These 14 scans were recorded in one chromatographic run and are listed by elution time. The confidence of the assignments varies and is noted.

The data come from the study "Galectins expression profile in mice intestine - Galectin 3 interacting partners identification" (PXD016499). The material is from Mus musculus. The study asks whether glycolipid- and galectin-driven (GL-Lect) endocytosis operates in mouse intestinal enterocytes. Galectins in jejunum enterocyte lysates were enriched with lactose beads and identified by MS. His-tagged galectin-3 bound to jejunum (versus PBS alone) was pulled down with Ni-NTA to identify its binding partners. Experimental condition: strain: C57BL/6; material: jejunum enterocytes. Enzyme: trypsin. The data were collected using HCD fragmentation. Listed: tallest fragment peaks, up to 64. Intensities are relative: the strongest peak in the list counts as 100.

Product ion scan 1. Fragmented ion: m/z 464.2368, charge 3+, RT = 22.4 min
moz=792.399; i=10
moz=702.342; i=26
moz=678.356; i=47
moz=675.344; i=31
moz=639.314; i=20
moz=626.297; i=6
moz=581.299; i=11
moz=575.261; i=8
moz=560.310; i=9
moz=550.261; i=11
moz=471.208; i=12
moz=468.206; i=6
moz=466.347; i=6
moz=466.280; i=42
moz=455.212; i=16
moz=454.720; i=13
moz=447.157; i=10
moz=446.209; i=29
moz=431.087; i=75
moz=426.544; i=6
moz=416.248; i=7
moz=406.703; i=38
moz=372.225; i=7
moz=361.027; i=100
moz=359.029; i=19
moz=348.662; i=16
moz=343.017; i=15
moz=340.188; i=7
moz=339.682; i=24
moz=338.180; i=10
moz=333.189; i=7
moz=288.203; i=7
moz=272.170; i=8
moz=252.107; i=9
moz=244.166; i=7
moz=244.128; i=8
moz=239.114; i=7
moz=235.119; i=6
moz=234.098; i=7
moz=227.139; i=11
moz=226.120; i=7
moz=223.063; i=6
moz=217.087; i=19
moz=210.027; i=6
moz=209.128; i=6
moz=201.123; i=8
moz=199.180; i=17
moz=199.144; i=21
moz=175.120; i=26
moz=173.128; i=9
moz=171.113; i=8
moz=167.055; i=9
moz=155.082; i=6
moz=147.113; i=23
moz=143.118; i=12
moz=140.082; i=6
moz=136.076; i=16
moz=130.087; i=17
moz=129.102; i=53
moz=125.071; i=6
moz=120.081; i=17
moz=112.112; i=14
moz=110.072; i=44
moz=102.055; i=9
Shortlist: {"[+26.0157]-ISEDKNPDYRK": "high"}
Labelled peaks: 147.113 [y1+ +K], 466.280 [y3+ +YR], 581.299 [y4+ +D], 678.356 [y5+ +P], 339.682 [y5++], 792.399 [y6+ +N], 626.297 [y10++], 227.139 [b2+ +[+26.0157]-IS], 471.208 [b4+ +ED], 129.102 [y1-H2O+], 130.087 [y1-NH3+], 209.128 [b2-H2O+], 348.662 [b6-NH3++], 112.112 [a1+], 199.144 [a2+], 102.055 [immonium E], 136.076 [immonium Y]

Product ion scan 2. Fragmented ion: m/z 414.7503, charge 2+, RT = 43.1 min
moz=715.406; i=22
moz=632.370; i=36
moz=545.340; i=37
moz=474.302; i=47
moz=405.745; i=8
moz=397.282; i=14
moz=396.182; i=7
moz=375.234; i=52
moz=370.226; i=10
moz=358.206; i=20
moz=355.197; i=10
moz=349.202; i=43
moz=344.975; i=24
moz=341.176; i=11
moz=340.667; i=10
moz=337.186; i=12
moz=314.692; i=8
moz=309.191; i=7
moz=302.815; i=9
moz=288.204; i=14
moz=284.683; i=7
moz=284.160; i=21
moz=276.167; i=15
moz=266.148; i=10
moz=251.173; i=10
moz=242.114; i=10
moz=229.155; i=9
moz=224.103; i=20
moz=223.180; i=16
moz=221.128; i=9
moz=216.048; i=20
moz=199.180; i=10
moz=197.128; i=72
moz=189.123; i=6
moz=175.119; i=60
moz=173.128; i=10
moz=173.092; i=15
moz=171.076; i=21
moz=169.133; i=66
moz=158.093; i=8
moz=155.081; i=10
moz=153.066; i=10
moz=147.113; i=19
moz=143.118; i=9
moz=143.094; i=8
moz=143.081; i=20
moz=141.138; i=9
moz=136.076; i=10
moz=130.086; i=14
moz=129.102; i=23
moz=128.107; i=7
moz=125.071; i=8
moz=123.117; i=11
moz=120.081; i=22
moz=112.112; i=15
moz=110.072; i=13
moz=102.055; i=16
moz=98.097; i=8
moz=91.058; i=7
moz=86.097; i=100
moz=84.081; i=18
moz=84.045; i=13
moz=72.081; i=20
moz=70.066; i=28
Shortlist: {"[+26.0157]-LGSAVVTR": "moderate"}
Labelled peaks: 175.119 [y1+ +R], 276.167 [y2+ +T], 375.234 [y3+ +V], 474.302 [y4+ +V], 545.340 [y5+ +A], 632.370 [y6+ +S], 197.128 [b2+ +[+26.0157]-LG], 284.160 [b3+ +S], 355.197 [b4+ +A], 158.093 [y1-NH3+], 358.206 [y3-NH3+], 266.148 [b3-H2O+], 337.186 [b4-H2O+], 112.112 [a1+], 169.133 [a2+], 405.745 [prec-H2O++], 72.081 [immonium V], 86.097 [immonium L/I]

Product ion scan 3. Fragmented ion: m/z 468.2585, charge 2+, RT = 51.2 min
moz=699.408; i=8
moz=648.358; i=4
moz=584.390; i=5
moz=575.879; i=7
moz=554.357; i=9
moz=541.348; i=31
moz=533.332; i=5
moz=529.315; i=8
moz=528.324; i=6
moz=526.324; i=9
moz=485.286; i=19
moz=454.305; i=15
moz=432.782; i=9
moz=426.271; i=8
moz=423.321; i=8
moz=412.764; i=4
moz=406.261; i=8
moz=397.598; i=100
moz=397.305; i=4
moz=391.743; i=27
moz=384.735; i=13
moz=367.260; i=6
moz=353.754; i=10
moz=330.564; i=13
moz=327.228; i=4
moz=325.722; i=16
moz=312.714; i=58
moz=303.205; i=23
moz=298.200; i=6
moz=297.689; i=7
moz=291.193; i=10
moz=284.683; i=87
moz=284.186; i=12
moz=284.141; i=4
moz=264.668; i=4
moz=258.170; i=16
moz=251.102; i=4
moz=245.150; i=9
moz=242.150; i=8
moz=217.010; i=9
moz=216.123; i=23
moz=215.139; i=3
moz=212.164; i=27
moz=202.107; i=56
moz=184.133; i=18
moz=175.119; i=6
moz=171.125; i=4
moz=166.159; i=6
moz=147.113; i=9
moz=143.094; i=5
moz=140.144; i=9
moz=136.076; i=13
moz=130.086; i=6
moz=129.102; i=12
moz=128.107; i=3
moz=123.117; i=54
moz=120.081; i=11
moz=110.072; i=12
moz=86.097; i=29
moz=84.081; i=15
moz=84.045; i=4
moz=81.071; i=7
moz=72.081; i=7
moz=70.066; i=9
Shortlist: no confident match

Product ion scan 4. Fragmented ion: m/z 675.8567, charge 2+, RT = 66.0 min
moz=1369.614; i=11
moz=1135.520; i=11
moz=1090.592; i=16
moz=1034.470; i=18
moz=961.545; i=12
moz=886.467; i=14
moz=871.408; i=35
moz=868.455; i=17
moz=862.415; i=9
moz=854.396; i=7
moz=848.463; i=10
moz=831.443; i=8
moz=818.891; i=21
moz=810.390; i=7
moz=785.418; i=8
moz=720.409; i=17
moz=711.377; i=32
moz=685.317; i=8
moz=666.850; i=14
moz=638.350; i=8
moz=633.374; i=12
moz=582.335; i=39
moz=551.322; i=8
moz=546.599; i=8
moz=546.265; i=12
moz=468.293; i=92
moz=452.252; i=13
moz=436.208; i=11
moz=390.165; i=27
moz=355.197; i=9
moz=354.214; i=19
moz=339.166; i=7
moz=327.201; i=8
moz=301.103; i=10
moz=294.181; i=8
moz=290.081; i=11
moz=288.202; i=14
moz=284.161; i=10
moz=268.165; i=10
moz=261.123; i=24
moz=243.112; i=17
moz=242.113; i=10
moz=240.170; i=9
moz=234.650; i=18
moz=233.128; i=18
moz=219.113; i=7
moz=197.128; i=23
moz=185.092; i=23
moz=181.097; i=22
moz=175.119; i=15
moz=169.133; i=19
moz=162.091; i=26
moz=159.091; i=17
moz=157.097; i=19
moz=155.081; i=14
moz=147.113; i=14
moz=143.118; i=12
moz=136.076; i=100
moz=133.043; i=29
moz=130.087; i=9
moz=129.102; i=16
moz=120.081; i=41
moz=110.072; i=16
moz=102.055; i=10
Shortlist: {"[+42.0106]-FAELQSPNKFK": "moderate"}
Labelled peaks: 147.113 [y1+ +K], 294.181 [y2+ +F], 633.374 [y5+ +PNK], 720.409 [y6+ +S], 848.463 [y7+ +Q], 961.545 [y8+ +L], 1090.592 [y9+ +E], 261.123 [b2+ +[+42.0106]-FA], 390.165 [b3+ +E], 129.102 [y1-H2O+], 130.087 [y1-NH3+], 831.443 [y7-NH3+], 243.112 [b2-H2O+], 162.091 [a1+], 233.128 [a2+], 666.850 [prec-H2O++], 102.055 [immonium E], 120.081 [immonium F]

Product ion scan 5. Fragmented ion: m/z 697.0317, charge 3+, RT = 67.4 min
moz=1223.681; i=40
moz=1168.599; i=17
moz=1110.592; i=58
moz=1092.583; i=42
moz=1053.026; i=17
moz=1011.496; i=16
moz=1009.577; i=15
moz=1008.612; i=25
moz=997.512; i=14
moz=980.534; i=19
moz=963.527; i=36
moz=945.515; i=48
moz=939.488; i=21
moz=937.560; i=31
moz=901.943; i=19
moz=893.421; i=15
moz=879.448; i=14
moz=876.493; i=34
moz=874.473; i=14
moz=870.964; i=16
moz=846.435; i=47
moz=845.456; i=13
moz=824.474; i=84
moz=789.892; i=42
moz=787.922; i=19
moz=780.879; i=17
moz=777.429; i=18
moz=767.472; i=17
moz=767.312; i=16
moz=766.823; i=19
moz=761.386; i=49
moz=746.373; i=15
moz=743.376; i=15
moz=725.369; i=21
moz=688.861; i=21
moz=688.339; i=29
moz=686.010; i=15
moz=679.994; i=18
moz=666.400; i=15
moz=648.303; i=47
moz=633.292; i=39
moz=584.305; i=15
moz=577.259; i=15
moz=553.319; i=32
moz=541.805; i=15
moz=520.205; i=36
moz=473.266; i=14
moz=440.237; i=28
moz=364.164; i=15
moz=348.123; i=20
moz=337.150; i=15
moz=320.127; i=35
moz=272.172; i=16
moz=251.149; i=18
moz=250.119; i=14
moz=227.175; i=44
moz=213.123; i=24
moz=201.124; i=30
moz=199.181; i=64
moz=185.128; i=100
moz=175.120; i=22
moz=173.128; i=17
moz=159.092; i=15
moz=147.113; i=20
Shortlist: {"LLVEHQGVSFLLAEM[+15.9949]AM[+57.0215]K": "very low", "LLVEHQGVSFLLAE[+57.0215]M[+15.9949]AMK": "very low", "LLVEHQGVSFLLAE[+57.0215]MAM[+15.9949]K": "very low"}
The doubt is over which residue is modified.
Labelled peaks for the first candidate: 147.113 [y1+ +K], 227.175 [b2+ +LL], 777.429 [b7+], 876.493 [b8+ +V], 963.527 [b9+ +S], 1110.592 [b10+ +F], 1223.681 [b11+ +L], 945.515 [b9-H2O+], 473.266 [b9-H2O++], 1092.583 [b10-H2O+], 199.181 [a2+], 348.123 [int. AEM[+15.9949]]

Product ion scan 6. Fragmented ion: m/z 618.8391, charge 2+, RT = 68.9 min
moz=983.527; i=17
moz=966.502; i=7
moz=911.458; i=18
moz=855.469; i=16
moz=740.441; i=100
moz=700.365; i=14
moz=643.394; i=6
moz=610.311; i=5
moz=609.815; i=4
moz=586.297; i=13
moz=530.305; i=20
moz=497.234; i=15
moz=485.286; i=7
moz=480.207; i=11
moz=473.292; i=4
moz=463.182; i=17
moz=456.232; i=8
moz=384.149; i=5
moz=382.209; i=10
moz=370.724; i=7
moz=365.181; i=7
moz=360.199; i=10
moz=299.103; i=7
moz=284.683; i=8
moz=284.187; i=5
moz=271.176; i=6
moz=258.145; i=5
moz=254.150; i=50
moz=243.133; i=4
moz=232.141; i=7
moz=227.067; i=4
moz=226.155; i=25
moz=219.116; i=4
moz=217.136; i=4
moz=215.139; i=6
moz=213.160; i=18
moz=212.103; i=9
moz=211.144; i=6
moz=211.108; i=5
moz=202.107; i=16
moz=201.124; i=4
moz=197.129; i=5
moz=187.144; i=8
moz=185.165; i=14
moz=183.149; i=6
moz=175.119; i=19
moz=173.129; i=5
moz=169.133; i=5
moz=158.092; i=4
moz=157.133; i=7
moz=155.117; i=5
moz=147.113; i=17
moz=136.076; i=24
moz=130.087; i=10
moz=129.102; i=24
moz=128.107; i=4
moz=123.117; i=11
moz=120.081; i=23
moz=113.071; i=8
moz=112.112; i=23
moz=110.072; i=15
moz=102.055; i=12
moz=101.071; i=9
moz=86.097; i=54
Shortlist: {"[+26.0157]-INQDPLGIQGR": "moderate"}
Labelled peaks: 175.119 [y1+ +R], 232.141 [y2+ +G], 360.199 [y3+ +Q], 530.305 [y5+ +GI], 643.394 [y6+ +L], 740.441 [y7+ +P], 370.724 [y7++], 855.469 [y8+ +D], 983.527 [y9+ +Q], 254.150 [b2+ +[+26.0157]-IN], 382.209 [b3+ +Q], 497.234 [b4+ +D], 158.092 [y1-NH3+], 966.502 [y9-NH3+], 365.181 [b3-NH3+], 480.207 [b4-NH3+], 112.112 [a1+], 226.155 [a2+], 183.149 [int. PL-CO], 211.144 [int. PL], 86.097 [immonium L/I], 101.071 [immonium Q]

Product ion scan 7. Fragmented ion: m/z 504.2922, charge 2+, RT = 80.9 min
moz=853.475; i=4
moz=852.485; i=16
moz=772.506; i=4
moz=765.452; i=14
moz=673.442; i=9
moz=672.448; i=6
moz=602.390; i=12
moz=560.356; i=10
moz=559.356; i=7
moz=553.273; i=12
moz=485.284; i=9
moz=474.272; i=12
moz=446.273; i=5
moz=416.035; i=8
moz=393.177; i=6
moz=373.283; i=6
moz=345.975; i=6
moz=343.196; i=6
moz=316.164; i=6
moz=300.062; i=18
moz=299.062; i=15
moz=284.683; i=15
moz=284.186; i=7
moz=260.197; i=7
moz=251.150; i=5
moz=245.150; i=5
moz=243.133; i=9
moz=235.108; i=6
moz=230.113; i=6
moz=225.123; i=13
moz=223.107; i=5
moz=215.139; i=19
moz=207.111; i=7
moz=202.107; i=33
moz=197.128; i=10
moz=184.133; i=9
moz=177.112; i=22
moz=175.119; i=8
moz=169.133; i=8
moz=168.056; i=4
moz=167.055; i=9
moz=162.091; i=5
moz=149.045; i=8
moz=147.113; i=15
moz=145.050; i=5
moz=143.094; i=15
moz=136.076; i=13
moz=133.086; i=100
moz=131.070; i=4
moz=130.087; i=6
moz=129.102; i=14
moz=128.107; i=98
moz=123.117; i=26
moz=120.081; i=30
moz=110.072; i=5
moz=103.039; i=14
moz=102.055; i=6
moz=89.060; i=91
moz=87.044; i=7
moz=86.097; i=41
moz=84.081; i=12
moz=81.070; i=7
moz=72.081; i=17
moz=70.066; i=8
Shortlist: {"[+42.0106]-LSYTQLLK": "moderate"}
Labelled peaks: 147.113 [y1+ +K], 260.197 [y2+ +L], 373.283 [y3+ +L], 602.390 [y5+ +TQ], 765.452 [y6+ +Y], 852.485 [y7+ +S], 243.133 [b2+ +[+42.0106]-LS], 129.102 [y1-H2O+], 130.087 [y1-NH3+], 225.123 [b2-H2O+], 128.107 [a1+], 215.139 [a2+], 343.196 [int. TQL], 393.177 [int. YTQ], 84.081 [immonium K-NH3], 86.097 [immonium L/I], 136.076 [immonium Y]

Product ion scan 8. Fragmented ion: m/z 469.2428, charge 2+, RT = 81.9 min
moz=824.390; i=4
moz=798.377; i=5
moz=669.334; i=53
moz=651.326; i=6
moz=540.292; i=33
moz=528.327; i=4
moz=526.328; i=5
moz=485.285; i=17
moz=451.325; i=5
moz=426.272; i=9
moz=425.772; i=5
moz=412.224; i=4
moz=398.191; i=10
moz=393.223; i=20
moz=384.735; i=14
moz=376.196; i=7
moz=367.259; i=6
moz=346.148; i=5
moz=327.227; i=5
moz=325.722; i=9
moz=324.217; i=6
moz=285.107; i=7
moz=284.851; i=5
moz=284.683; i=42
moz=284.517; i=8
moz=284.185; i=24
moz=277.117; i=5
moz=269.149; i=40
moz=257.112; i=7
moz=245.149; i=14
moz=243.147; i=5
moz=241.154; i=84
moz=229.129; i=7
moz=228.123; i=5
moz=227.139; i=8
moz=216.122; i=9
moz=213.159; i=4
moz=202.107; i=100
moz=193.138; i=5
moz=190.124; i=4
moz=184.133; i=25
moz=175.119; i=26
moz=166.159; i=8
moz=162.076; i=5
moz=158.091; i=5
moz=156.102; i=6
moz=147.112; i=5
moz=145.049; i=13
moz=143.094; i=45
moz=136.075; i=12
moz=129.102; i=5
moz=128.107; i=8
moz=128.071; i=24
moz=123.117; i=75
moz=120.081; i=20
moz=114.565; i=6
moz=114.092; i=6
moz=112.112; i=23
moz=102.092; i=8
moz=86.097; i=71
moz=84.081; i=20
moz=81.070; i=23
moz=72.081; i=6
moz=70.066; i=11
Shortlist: {"[+26.0157]-LEEFFAR": "moderate"}
Labelled peaks: 175.119 [y1+ +R], 393.223 [y3+ +FA], 540.292 [y4+ +F], 669.334 [y5+ +E], 798.377 [y6+ +E], 269.149 [b2+ +[+26.0157]-LE], 398.191 [b3+ +E], 158.091 [y1-NH3+], 229.129 [y2-NH3+], 376.196 [y3-NH3+], 651.326 [y5-H2O+], 112.112 [a1+], 241.154 [a2+], 86.097 [immonium L/I], 120.081 [immonium F]

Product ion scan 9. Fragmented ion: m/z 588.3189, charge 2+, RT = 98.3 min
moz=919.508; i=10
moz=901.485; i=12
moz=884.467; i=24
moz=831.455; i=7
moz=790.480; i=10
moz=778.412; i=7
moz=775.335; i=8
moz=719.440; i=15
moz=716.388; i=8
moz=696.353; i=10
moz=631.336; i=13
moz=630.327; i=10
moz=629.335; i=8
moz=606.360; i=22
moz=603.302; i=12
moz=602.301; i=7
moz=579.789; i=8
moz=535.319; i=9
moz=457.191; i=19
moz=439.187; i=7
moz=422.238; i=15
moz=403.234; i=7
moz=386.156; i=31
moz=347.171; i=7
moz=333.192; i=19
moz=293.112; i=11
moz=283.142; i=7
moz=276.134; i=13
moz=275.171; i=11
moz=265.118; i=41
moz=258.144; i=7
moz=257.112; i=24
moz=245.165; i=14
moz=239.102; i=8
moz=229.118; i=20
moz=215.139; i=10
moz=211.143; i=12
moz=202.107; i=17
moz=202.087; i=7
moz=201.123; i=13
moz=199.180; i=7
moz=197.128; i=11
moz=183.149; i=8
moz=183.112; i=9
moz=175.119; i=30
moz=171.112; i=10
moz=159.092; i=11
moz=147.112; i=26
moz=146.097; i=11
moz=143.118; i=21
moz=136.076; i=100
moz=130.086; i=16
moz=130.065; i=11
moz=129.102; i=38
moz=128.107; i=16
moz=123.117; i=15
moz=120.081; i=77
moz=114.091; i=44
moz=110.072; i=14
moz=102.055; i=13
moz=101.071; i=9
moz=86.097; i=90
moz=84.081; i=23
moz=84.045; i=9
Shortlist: {"[+42.0106]-VDEAIALFQK": "high"}
Labelled peaks: 147.112 [y1+ +K], 275.171 [y2+ +Q], 422.238 [y3+ +F], 535.319 [y4+ +L], 606.360 [y5+ +A], 719.440 [y6+ +I], 790.480 [y7+ +A], 257.112 [b2+ +[+42.0106]-VD], 386.156 [b3+ +E], 457.191 [b4+ +A], 129.102 [y1-H2O+], 130.086 [y1-NH3+], 258.144 [y2-NH3+], 239.102 [b2-H2O+], 114.091 [a1+], 229.118 [a2+], 276.134 [int. FQ], 84.045 [immonium E-H2O], 84.081 [immonium K-NH3], 86.097 [immonium L/I], 101.071 [immonium Q], 102.055 [immonium E], 120.081 [immonium F]

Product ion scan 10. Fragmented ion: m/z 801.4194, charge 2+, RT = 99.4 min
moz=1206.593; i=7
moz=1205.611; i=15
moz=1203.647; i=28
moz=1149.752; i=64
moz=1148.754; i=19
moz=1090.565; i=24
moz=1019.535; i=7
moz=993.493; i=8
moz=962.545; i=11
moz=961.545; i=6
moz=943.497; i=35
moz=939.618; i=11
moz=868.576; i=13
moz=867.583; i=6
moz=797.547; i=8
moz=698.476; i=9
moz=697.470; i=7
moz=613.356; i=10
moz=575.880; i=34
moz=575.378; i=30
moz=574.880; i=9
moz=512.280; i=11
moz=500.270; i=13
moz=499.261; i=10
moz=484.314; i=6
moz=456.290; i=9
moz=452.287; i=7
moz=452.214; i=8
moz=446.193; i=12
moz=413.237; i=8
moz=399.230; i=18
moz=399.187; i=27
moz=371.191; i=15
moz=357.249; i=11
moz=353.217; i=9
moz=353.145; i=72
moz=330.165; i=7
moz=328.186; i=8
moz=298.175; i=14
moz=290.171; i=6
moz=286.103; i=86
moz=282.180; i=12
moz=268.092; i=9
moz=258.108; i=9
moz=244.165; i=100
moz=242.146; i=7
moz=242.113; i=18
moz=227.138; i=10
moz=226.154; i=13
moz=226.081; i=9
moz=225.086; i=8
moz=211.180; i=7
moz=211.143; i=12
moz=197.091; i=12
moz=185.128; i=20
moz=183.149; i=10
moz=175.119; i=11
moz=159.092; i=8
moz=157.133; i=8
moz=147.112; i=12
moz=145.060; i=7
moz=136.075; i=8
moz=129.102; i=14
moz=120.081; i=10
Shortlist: {"[+42.0106]-LAAVDATMNQVLASR": "very low"}
Labelled peaks: 175.119 [y1+ +R], 1019.535 [y9+], 1090.565 [y10+ +A], 227.138 [b2+ +[+42.0106]-LA], 298.175 [b3+ +A]

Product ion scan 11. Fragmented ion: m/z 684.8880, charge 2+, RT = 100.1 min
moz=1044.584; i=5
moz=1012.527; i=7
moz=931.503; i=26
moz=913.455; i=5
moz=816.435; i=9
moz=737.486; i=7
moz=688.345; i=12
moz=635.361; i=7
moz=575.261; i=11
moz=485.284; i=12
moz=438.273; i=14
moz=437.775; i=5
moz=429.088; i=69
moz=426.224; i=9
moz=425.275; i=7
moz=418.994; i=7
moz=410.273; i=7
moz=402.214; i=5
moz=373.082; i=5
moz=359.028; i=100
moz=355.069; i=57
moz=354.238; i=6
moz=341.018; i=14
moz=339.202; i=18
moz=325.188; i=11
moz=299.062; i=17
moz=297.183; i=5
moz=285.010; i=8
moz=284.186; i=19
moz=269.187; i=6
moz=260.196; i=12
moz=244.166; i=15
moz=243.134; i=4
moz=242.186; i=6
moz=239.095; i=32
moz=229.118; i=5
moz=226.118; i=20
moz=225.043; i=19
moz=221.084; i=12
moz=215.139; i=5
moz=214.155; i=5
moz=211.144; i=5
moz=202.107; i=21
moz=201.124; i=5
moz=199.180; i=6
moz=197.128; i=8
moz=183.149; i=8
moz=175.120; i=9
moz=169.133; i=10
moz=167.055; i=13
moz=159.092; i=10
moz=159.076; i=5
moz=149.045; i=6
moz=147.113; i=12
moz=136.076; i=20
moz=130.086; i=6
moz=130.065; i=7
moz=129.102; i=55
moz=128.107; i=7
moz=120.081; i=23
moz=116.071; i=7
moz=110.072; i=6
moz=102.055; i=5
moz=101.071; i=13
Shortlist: {"VPQLPGFSWIKP": "very high"}
Labelled peaks: 116.071 [y1+ +P], 244.166 [y2+ +K], 931.503 [y8+], 1044.584 [y9+ +L], 635.361 [y11++ +PQ], 197.128 [b2+ +VP], 325.188 [b3+ +Q], 438.273 [b4+ +L], 1012.527 [b9+], 816.435 [y7-H2O+], 169.133 [a2+], 101.071 [immonium Q], 120.081 [immonium F], 159.092 [immonium W]

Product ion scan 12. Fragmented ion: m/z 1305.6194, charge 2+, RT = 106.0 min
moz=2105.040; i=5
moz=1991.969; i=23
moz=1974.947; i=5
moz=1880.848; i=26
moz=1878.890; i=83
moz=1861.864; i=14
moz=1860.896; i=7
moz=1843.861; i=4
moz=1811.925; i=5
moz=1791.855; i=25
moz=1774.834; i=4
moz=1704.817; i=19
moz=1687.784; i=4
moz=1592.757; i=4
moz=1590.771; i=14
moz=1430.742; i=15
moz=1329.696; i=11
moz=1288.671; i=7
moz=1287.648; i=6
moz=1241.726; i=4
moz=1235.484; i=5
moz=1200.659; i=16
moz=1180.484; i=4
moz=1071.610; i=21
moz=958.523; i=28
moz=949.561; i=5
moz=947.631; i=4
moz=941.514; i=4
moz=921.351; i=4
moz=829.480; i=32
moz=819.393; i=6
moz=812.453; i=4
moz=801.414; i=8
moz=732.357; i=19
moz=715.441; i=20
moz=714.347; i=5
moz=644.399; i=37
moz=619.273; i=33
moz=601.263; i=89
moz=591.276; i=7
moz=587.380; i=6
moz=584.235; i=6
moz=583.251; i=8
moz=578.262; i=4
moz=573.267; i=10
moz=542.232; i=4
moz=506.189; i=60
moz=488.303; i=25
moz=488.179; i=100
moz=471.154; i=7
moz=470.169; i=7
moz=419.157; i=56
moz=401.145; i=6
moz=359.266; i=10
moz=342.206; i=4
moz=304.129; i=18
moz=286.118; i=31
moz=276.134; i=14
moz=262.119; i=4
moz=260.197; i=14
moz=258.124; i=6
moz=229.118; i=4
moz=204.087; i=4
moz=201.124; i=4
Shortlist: {"[+42.0106]-NFDSLISSNC[+57.0215]TEELENAGVEVLK": "high"}
Labelled peaks: 260.197 [y2+ +LK], 359.266 [y3+ +V], 488.303 [y4+ +E], 587.380 [y5+ +V], 644.399 [y6+ +G], 715.441 [y7+ +A], 829.480 [y8+ +N], 958.523 [y9+ +E], 1071.610 [y10+ +L], 1200.659 [y11+ +E], 1329.696 [y12+ +E], 1430.742 [y13+ +T], 1590.771 [y14+ +C[+57.0215]], 1704.817 [y15+ +N], 1791.855 [y16+ +S], 1878.890 [y17+ +S], 1991.969 [y18+ +I], 2105.040 [y19+ +L], 304.129 [b2+ +[+42.0106]-NF], 419.157 [b3+ +D], 506.189 [b4+ +S], 619.273 [b5+ +L], 732.357 [b6+ +I], 819.393 [b7+ +S], 1180.484 [b10+ +SNC[+57.0215]], 812.453 [y8-NH3+], 1687.784 [y15-NH3+], 1774.834 [y16-NH3+], 1861.864 [y17-NH3+], 1974.947 [y18-NH3+], 286.118 [b2-H2O+], 401.145 [b3-H2O+], 488.179 [b4-H2O+], 601.263 [b5-H2O+], 714.347 [b6-H2O+], 276.134 [a2+], 591.276 [a5+], 201.124 [int. SL], 229.118 [int. VE], 342.206 [int. EVL]

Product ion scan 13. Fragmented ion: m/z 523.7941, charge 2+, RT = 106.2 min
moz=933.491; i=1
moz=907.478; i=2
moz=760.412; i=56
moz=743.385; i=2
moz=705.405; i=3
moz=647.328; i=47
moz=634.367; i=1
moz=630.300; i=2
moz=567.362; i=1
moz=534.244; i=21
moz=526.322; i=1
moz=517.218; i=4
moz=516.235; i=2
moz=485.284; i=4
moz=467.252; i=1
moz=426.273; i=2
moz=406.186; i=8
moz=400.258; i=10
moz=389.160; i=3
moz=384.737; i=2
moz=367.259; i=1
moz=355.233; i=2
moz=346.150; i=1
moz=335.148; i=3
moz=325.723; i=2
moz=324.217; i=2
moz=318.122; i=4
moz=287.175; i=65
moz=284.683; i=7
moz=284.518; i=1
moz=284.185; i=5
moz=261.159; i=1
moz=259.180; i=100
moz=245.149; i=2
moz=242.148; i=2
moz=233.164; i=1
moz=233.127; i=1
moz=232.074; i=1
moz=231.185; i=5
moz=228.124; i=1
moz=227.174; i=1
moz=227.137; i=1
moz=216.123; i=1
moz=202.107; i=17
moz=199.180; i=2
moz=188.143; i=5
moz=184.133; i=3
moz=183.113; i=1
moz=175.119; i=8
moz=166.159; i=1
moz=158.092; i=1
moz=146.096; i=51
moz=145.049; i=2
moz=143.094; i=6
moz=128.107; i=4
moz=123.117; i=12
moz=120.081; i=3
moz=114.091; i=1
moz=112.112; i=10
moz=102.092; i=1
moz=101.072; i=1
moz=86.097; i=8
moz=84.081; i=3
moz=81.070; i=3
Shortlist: {"[+26.0157]-IFIIQAC[+57.0215]R": "moderate", "[+26.0157]-LFIIQAC[+57.0215]R": "very low"}
These differ only by I and L, which have the same mass.
Labelled peaks for the first candidate: 175.119 [y1+ +R], 335.148 [y2+ +C[+57.0215]], 406.186 [y3+ +A], 534.244 [y4+ +Q], 647.328 [y5+ +I], 760.412 [y6+ +I], 907.478 [y7+ +F], 287.175 [b2+ +[+26.0157]-IF], 400.258 [b3+ +I], 158.092 [y1-NH3+], 318.122 [y2-NH3+], 389.160 [y3-NH3+], 516.235 [y4-H2O+], 517.218 [y4-NH3+], 630.300 [y5-NH3+], 743.385 [y6-NH3+], 112.112 [a1+], 259.180 [a2+], 199.180 [int. II-CO], 227.174 [int. II], 232.074 [int. AC[+57.0215]], 233.164 [int. FI-CO], 242.148 [int. IQ], 261.159 [int. FI], 355.233 [int. IIQ], 426.273 [int. IIQA], 86.097 [immonium L/I], 101.072 [immonium Q], 120.081 [immonium F]

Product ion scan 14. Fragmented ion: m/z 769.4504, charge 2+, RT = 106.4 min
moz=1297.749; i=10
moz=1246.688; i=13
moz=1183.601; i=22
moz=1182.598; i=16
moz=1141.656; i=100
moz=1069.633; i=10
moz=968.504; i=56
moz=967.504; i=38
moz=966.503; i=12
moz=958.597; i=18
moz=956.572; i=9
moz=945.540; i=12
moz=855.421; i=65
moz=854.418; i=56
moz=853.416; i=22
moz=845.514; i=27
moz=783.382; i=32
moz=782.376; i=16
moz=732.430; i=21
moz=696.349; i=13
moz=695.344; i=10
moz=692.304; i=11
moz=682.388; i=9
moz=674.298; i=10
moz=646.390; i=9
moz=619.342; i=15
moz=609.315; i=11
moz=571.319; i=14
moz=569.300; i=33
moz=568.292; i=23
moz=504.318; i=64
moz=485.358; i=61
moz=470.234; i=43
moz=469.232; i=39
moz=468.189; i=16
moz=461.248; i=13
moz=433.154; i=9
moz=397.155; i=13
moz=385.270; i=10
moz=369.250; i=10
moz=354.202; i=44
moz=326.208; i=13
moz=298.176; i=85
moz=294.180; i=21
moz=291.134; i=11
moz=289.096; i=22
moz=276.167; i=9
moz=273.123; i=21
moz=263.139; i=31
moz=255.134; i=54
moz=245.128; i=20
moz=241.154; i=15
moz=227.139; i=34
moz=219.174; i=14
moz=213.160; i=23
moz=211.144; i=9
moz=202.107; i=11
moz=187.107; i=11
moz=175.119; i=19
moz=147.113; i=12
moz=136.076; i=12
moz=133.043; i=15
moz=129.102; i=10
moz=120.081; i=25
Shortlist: {"[+42.0106]-VVGVPVALDLITSGR": "low"}
Labelled peaks: 175.119 [y1+ +R], 646.390 [y6+], 945.540 [y9+ +ALD], 1141.656 [y11+ +PV], 1297.749 [y13+ +GV], 241.154 [b2+ +[+42.0106]-VV], 298.176 [b3+ +G], 213.160 [a2+]